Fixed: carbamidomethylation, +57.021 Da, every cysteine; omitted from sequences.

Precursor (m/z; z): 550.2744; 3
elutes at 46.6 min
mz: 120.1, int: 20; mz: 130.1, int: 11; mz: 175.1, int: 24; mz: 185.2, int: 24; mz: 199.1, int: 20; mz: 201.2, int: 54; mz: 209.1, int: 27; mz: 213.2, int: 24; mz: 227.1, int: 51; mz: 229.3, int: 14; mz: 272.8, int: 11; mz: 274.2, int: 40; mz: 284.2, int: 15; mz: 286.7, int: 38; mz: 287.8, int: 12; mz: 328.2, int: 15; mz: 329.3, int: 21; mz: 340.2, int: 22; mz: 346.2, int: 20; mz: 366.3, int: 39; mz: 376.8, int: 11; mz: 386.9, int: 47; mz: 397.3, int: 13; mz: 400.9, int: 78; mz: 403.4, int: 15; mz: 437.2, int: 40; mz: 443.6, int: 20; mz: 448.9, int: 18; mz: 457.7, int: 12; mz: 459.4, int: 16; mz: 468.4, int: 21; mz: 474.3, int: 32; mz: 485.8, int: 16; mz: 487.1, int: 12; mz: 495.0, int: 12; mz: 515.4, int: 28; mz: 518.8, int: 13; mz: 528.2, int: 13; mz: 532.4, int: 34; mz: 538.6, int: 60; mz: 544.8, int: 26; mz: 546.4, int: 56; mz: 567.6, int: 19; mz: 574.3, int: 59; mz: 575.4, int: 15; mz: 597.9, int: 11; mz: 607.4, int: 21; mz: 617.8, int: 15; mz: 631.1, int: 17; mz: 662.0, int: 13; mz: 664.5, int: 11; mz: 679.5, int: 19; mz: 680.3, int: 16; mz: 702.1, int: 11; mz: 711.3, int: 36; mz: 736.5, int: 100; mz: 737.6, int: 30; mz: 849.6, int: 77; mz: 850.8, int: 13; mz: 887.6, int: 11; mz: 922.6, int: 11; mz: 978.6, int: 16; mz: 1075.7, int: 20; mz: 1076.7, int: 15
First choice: DLHAHPEIGFEEVR
Reliability: 99%
Modified residues: none
Formula: C73H109N21O23
Theoretical neutral mass: 1647.8005 Da
Error: +0.5 ppm
Cleavages seen: 12 of 13
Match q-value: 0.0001
Precursor neutral mass: 1647.801 Da
Residues whose order the peaks leave open: D1-L2
Peak assignments: imm F 120.1 | y1 175.1 | a2 201.2 | b2 229.3 | y2 274.2 | y5++ 340.2 | b3 366.3 | b7++ 400.9 | y3 403.4 | b4 437.2 | b8++ 457.7 | y12+++ 474.3 | b9++ 485.8 | y4 532.4 | y9++ 538.6 | b5 574.3 | b5 isotope 575.4 | y5 or b12-H2O++ 679.5 | y12++ 711.3 | y6 736.5 | y6 isotope 737.6 | y7 849.6 | y7 isotope 850.8 | y8 978.6 | y9 1075.7 | y9 isotope 1076.7

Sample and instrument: organism=Methylorubrum extorquens PA1. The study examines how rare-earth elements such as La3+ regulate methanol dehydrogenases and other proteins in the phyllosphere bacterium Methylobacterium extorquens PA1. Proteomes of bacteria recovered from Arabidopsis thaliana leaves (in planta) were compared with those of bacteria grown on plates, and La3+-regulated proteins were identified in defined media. Experimental condition: strain: PA1; material: bacterial cells. The proteins underwent trypsin digestion. Instrument: Orbitrap Fusion (fragmentation by HCD). Low-resolution MS/MS; allow 0.5 m/z on fragment masses.